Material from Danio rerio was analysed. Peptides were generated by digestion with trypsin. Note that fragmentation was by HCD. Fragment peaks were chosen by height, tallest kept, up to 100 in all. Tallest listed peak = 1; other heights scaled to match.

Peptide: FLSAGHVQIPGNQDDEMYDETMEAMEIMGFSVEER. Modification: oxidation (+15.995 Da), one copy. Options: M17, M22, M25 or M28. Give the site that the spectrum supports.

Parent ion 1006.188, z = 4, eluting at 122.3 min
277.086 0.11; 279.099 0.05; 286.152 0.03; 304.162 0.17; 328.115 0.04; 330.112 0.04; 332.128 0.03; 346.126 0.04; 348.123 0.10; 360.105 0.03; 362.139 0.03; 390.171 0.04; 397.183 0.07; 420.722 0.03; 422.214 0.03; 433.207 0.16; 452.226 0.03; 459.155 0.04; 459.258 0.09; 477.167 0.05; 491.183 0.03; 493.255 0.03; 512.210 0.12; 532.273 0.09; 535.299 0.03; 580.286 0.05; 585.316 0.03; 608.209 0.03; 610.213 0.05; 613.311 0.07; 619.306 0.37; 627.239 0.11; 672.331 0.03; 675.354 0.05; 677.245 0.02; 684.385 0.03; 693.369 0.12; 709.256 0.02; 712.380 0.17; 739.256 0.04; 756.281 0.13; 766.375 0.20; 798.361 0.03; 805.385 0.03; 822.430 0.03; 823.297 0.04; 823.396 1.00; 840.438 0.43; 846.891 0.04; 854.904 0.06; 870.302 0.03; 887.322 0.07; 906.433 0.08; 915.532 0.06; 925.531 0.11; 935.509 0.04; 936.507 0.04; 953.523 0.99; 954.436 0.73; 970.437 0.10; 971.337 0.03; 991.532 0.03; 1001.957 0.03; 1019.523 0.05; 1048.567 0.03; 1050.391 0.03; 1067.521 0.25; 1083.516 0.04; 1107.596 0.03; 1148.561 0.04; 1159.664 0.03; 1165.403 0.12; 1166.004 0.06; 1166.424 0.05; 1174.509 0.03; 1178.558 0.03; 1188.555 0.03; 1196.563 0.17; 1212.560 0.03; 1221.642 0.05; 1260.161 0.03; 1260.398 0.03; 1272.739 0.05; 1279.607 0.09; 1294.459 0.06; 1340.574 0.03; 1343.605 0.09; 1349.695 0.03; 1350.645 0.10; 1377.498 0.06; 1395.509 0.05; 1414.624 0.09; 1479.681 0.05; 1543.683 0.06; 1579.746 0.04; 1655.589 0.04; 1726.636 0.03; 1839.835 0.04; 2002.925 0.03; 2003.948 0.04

ion(s): y11 at 1343.605 and y13 at 1543.683 | fits: M25 | does not fit: M22. A fit to y8 at 954.436, y9 at 1067.521 and y10 at 1196.563 is obtained with M25 and not with M28. M25 accounts for y11 at 1343.605, y13 at 1543.683 and b17 at 1839.835, which M17 cannot do. Assigned site M25: FLSAGHVQIPGNQDDEMYDETMEAM[Oxidation]EIMGFSVEER.

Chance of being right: 0.99
Fragment annotation: 304.16 y2; 433.21 y3; 532.27 y4; 619.31 y5; 766.38 y6; 823.40 y7; 954.44 y8; 1067.52 y9; 1196.56 y10; 1343.61 y11; 1543.68 y13; 613.31 b6; 712.38 b7; 840.44 b8; 420.72 b8++; 953.52 b9; 1107.60 b11; 1221.64 b12; 1349.70 b13; 675.35 b13++; 1579.75 b15; 854.90 b16++; 1839.84 b17; 1001.96 b18++; 1174.51 b21++; 286.15 y2-H2O; 805.39 y7-H2O; 1178.56 y10-H2O; 1279.61 y11-CH4SO; 1350.65 y12-CH4SO; 1479.68 y13-CH4SO; 822.43 b8-H2O; 935.51 b9-H2O; 1166.00 b21-NH3++; 585.32 a6; 684.39 a7; 925.53 a9; 277.09 int. M[Oxidation]E; 279.10 int. YD; 328.12 int. DET-H2O; 330.11 int. EAM[Oxidation]-H2O; 332.13 int. MEA; 346.13 int. DET; 348.12 int. EAM[Oxidation]; 360.11 int. DDE; 362.14 int. ETM; 390.17 int. M[Oxidation]EI; 397.18 int. PGNQ; 422.21 int. GHVQ; 477.17 int. DETM; 491.18 int. ETME; 512.21 int. PGNQD; 627.24 int. PGNQDD; 936.51 b9-H2O 13C